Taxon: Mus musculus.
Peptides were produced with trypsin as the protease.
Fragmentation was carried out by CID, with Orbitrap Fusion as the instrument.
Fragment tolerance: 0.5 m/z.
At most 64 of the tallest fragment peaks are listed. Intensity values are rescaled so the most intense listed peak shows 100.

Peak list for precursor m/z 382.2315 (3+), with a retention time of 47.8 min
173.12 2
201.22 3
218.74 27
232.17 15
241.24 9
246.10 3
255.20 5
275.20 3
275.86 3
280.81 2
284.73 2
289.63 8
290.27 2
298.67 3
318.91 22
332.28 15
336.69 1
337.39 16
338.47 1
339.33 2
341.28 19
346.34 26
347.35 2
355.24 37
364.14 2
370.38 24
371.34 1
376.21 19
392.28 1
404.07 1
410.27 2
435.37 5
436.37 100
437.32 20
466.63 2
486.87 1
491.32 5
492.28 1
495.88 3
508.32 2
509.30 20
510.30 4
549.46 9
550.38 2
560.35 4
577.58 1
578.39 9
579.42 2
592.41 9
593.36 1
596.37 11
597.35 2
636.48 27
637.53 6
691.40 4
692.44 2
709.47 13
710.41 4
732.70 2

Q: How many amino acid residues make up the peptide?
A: Length: 11 residues.

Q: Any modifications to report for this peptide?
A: Yes, it is modified: a heavy SILAC label on R2 and a heavy SILAC label on K11.

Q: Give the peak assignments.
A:
m/z 218.74: y4(2+)
m/z 255.20: b5(2+)
m/z 275.20: y5(2+)
m/z 298.67: b6(2+)
m/z 318.91: y6(2+)
m/z 346.34: b7-18(2+)
m/z 355.24: b7(2+)
m/z 436.37: y4
m/z 437.32: y4 iso1
m/z 491.32: b5-18
m/z 495.88: b10(2+)
m/z 508.32: y10(2+)
m/z 509.30: b5
m/z 510.30: b5 iso1
m/z 549.46: y5
m/z 550.38: y5 iso1
m/z 578.39: b6-18
m/z 579.42: b6-18 iso1
m/z 596.37: b6
m/z 597.35: b6 iso1
m/z 636.48: y6
m/z 637.53: y6 iso1
m/z 691.40: b7-18
m/z 709.47: b7
m/z 710.41: b7 iso1

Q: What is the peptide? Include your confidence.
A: ER[Label:13C(6)15N(4)]GGVSLPALK[Label:13C(6)15N(2)]
Est. probability: 0.99
Other possibilities: none

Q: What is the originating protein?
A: Histone H1.5 (H1-5, P43276), residues 53 to 63; number of other genes with the same peptide: 1.

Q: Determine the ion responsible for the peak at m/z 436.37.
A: The m/z 436.37 peak is y4, meaning the last 4 residues (PALK), charge 1+.